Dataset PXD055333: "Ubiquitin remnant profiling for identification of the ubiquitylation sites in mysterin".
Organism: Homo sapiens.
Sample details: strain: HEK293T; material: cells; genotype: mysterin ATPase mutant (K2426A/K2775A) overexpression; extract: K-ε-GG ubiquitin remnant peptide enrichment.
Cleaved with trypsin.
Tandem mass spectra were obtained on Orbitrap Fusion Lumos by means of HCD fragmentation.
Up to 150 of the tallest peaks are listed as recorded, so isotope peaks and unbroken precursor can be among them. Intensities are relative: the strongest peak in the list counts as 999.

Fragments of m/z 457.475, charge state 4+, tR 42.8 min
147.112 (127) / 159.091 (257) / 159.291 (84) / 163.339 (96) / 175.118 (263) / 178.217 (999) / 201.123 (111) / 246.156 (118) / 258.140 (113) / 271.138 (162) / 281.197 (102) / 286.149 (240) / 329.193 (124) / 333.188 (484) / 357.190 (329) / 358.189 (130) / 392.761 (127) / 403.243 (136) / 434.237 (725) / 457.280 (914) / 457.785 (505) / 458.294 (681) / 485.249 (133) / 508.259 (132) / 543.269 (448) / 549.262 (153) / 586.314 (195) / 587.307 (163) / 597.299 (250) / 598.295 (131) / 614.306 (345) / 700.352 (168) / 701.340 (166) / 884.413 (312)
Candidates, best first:
1. REAWASK[+114.0429]DATYTSAR (0.99)
Modified residues: a diglycine remnant of ubiquitin on K7
Chemical formula: C77H119N25O27
Matched intensity: 47%
Cleavages seen: 11 of 14
Source protein: DNA replication licensing factor MCM7 (MCM7, P33993)
Protein positions: 590-604
Species: Homo sapiens
Measured neutral mass: 1825.871 Da
Residues the ladder does not order: R1-E2, D8-T10
Fragment ions:
imm. W 159.091
y1 175.118
y2 246.156
b2 286.149
a3 329.193
y3 333.188
b3 357.190
b3 iso1 358.189
y4 434.237
b4 543.269
a5 586.314
y5 597.299
b5 614.306
b6 701.340
y8 884.413